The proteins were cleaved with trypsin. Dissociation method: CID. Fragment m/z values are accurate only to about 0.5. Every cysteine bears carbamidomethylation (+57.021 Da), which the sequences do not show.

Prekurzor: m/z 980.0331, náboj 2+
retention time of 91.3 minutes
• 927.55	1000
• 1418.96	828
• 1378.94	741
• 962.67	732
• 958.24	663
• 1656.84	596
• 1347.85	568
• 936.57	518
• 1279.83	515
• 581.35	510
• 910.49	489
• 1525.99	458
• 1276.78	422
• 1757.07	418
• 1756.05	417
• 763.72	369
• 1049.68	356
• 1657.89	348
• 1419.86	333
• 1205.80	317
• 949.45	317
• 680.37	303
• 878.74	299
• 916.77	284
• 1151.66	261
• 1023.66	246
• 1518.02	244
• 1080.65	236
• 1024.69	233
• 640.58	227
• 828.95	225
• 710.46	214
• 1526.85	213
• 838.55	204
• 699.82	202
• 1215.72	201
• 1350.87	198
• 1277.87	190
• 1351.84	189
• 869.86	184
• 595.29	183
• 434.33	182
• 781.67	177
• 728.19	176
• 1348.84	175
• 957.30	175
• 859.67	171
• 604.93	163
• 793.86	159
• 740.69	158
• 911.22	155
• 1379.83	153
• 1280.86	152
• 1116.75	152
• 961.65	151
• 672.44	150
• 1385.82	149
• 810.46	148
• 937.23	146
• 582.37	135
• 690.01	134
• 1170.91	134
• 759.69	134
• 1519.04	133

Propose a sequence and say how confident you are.
GANQAVAAARLGAQVFMVGK
Probability: 0.99
Alternatives: none found

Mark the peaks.
434.33 = y4, 581.35 = y5, 582.37 = y5+i, 595.29 = b7-NH3, 640.58 = b14²⁺, 680.37 = y6, 690.01 = b15²⁺, 759.69 = y15²⁺, 763.72 = b16²⁺, 878.74 = b18²⁺, 910.49 = b10, 936.57 = y9, 1023.66 = b11, 1049.68 = y10, 1080.65 = b12, 1151.66 = b13, 1205.80 = y11, 1276.78 = y12, 1277.87 = y12+i, 1279.83 = b14, 1280.86 = b14+i, 1347.85 = y13, 1348.84 = y13+i, 1350.87 = a15, 1378.94 = b15, 1379.83 = b15+i, 1418.96 = y14, 1419.86 = y14+i, 1518.02 = y15, 1519.04 = y15+i, 1525.99 = b16, 1526.85 = b16+i, 1656.84 = b17, 1657.89 = b17+i, 1756.05 = b18, 1757.07 = b18+i

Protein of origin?
Ribokinase (rbsK, P36945), residues 41 to 60.